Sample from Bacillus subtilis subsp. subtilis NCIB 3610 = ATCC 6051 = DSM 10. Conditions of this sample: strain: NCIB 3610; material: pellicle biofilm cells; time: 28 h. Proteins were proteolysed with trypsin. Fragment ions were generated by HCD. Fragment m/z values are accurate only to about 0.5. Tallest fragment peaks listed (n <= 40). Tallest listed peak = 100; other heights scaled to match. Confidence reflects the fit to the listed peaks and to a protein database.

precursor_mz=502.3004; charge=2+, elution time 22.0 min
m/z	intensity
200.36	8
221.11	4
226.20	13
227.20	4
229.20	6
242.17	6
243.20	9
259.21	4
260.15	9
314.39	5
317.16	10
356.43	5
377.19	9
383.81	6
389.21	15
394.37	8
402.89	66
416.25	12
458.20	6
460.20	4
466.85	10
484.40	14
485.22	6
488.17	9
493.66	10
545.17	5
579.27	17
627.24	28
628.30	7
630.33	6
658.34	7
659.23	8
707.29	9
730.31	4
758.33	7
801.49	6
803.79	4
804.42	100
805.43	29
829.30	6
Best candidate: AKPQYVGLK (confidence 99%)
Elemental formula: C47H78N12O12; Intensity explained: 55%; Cleavages seen: 7 of 8
Fragment assignments: y2 +LK (260.15); y3 +G (317.16); y4 +V (416.25); y5 +Y (579.27); y6 +Q (707.29); y7 +P (804.42); y7++ (402.89); y8++ +K (466.85); y2-H2O (242.17); y2-NH3 (243.20); y7 isotope (805.43)